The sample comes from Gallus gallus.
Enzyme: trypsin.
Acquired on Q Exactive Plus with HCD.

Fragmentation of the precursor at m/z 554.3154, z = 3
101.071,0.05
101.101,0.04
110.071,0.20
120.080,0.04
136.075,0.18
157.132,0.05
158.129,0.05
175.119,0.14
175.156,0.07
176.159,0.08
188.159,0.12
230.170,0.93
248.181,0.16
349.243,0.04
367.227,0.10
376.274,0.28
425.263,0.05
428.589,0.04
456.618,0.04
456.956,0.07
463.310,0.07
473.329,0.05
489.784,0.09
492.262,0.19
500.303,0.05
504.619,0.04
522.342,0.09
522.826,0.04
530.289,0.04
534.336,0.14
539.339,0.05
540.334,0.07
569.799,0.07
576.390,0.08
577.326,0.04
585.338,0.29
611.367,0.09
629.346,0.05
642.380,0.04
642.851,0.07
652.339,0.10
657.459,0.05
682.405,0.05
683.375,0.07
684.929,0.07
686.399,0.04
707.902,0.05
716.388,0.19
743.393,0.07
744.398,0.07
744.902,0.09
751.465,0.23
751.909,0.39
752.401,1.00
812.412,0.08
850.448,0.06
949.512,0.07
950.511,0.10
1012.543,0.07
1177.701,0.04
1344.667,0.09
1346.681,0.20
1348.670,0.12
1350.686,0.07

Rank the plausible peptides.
{"[+229.1629]-FDK[+229.1629]EC[+57.0215]FK[+229.1629]": "99%"}

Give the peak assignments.
ion	m/z
immonium F	120.080
tag ion	230.170
a1	349.243
y1	376.274
b3(2+)	425.263
b4(2+)	489.784
b2	492.262
b5(2+)	569.799
y5(2+)	585.338
y6(2+)	642.851
y3	683.375
y4	812.412

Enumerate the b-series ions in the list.
b2, b3, b4 and b5.

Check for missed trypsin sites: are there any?
1: after K3.

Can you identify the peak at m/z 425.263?
You are looking at b3(2+) at m/z 425.263, which corresponds to the first 3 residues (FDK), charge 2+.